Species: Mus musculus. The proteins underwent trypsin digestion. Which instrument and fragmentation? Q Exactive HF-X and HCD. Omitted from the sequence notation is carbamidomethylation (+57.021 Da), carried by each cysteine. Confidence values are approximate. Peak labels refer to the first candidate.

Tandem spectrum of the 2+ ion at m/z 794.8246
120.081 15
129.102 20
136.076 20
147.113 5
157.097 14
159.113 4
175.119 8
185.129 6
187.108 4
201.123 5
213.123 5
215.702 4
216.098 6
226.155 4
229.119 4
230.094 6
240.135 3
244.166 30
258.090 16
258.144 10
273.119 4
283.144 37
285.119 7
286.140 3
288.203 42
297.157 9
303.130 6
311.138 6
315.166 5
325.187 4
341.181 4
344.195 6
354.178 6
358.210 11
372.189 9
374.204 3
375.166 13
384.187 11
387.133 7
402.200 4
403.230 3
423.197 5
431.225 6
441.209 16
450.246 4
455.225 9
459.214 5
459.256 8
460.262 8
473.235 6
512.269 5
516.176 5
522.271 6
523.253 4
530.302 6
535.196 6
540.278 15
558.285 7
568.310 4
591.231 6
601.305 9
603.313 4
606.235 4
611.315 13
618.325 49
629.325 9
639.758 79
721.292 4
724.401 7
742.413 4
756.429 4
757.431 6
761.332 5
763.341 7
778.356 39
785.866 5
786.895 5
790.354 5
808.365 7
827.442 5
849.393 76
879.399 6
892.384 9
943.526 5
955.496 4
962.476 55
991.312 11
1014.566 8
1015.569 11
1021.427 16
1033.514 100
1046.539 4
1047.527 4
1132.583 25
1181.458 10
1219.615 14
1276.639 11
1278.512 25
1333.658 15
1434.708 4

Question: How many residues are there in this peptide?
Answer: Residue count: 12.

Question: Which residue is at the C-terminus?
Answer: R = arginine.

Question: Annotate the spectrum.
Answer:
- 175.119: y(1) +R
- 288.203: y(2) +I
- 403.230: y(3) +D
- 603.313: y(5) +AE
- 763.341: y(6) +C
- 892.384: y(7) +E
- 1021.427: y(8) +E
- 1181.458: y(9) +C
- 591.231: y(9) 2+
- 1278.512: y(10) +P
- 639.758: y(10) 2+
- 721.292: y(11) 2+ +Y
- 311.138: b(2) +FY
- 283.144: a(2)
- 387.133: int PCE
- 516.176: int PCEE
- 120.081: Imm-F
- 136.076: Imm-Y

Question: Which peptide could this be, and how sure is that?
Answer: FYPCEECAEDIR
Certainty: 0.99

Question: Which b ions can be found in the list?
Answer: b2.

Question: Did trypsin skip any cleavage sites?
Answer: No missed cleavages.

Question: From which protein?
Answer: FAD-linked sulfhydryl oxidase ALR (Gfer, P56213), residues 132 to 143.

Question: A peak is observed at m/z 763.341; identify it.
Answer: The ion y(6) gives the peak at m/z 763.341; it corresponds to the last 6 residues (CAEDIR), charge 1+.